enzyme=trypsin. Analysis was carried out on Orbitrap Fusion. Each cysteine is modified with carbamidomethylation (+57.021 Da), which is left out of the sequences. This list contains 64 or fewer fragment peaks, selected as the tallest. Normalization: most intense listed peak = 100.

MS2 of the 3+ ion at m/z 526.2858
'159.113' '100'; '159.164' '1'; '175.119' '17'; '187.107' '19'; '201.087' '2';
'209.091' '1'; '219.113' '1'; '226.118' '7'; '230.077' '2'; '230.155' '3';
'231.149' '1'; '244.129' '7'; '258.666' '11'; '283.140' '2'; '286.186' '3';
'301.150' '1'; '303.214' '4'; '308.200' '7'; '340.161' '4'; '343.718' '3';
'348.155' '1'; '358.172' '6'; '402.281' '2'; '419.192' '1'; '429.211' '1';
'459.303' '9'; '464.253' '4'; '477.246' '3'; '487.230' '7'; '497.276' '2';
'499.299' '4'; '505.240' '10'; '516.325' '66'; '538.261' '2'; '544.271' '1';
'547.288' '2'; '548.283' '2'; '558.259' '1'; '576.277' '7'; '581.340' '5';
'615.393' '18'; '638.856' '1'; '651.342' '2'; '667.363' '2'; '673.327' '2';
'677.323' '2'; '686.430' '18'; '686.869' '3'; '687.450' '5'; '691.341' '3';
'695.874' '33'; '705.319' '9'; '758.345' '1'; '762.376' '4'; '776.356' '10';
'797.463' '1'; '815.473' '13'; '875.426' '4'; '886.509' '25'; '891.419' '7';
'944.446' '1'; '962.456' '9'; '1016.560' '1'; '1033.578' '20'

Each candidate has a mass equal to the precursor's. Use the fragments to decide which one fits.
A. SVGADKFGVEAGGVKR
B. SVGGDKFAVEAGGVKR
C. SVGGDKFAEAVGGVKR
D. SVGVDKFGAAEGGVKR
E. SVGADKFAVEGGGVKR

Answer: C
Count the b and y ions that match: 13 for A, 20 for B, 26 for C, 11 for D and 11 for E.

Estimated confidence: 99%
Labelled peaks: a2+ 159.11 | y1+ 175.12 | b2+ 187.11 | int. AE 201.09 | int. FA 219.11 | b3-H2O+ 226.12 | int. GGD 230.08 | y4++ 230.16 | b3+ 244.13 | y5++ 258.67 | b4-H2O+ 283.14 | y2-NH3+ 286.19 | b4+ 301.15 | y2+ 303.21 | y6++ 308.20 | y7++ 343.72 | int. FAE 348.16 | int. GGDK 358.17 | y3+ 402.28 | int. FAEA 419.19 | y4+ 459.30 | y14+++ 464.25 | y15+++ 497.28 | y5-NH3+ 499.30 | y5+ 516.33 | b6+ 544.27 | y11++ 581.34 | y6+ 615.39 | y12++ 638.86 | y13++ 667.36 | b7-H2O+ 673.33 | y7+ 686.43 | y14-H2O++ 686.87 | b7+ 691.34 | y14++ 695.87 | b8+ 762.38 | y8-H2O+ 797.46 | y8+ 815.47 | y9+ 886.51 | b9+ 891.42 | b10-H2O+ 944.45 | b10+ 962.46 | y10-NH3+ 1016.56 | y10+ 1033.58